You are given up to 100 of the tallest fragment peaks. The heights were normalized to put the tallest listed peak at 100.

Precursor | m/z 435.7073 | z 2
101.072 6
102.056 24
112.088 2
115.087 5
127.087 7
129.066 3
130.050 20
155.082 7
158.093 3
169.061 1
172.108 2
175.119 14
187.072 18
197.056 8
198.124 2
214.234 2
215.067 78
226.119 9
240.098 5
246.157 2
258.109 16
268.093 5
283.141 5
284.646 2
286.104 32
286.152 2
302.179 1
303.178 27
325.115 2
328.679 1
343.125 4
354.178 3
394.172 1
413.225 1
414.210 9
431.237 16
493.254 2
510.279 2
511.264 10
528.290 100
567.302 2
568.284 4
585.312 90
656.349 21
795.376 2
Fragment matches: y1 at 175.12; y2 at 246.16; y3 at 303.18; y4 at 431.24; y5 at 528.29; y6 at 585.31; y7 at 656.35; y7++ at 328.68; b2 at 215.07; b3 at 286.10; b4 at 343.13; y1-NH3 at 158.09; y3-NH3 at 286.15; y4-H2O at 413.23; y4-NH3 at 414.21; y5-NH3 at 511.26; y6-NH3 at 568.28; y6-NH3++ at 284.65; b2-H2O at 197.06; b3-H2O at 268.09; b4-H2O at 325.12; a2 at 187.07; a3 at 258.11; internal GP-CO at 127.09; internal AG at 129.07; internal GP at 155.08; internal PQ-CO at 198.12; internal PQ at 226.12; internal GPQ at 283.14; internal AGPQ at 354.18; imm(Q) at 101.07; imm(E) at 102.06; imm(R-NH3) at 112.09
Assignment: (+27.99)-GEAGPQGAR - 0.80

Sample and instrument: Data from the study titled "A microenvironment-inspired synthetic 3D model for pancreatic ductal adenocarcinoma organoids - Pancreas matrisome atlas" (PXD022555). In terms of species, the sample is from Mus musculus. ECM proteins solubilised in urea/SDS, reduced (TCEP), alkylated (MMTS), deglycosylated (PNGaseF), S-Trap trypsin digestion, C18 desalting; nano-LC C18 70 min gradient, Q Exactive HF-X data-dependent MS2, label-free quantification, repeated injections. Sample conditions: strain: C57BL/6; material: pancreas; health: normal; extract: extracellular matrix proteins. The sample was digested using trypsin. The instrument was Q Exactive HF-X.